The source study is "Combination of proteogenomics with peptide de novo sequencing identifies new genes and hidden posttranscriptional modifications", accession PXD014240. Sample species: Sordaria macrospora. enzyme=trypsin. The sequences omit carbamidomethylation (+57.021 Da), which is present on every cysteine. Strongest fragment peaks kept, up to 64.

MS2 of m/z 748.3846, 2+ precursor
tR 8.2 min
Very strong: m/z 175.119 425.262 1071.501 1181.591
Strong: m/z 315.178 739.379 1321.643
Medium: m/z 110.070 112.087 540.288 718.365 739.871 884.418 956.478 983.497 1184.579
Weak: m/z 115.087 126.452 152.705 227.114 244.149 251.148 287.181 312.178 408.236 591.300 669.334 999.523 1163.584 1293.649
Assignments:
175.119,y1
312.178,y2
425.262,y3
540.288,y4
669.334,y5
884.418,y7
983.497,y8
1181.591,y10
591.300,y10++
315.178,b3
956.478,b9
1071.501,b10
1184.579,b11
1321.643,b12
408.236,y3-NH3
1163.584,y10-H2O
287.181,a3
1293.649,a12
739.379,prec-H2O++
739.871,prec-NH3++
251.148,int LH
110.070,Imm-H
112.087,Imm-R-NH3
Proposed sequence: ASRPTVSQEDLHR
Confidence in the match: confident, 99%
Mods: none | Theoretical neutral mass: 1494.7539 Da | Mass error: +0.5 ppm | Intensity explained: 94% | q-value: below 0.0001 | Species: Sordaria macrospora | Precursor neutral mass: 1494.755 Da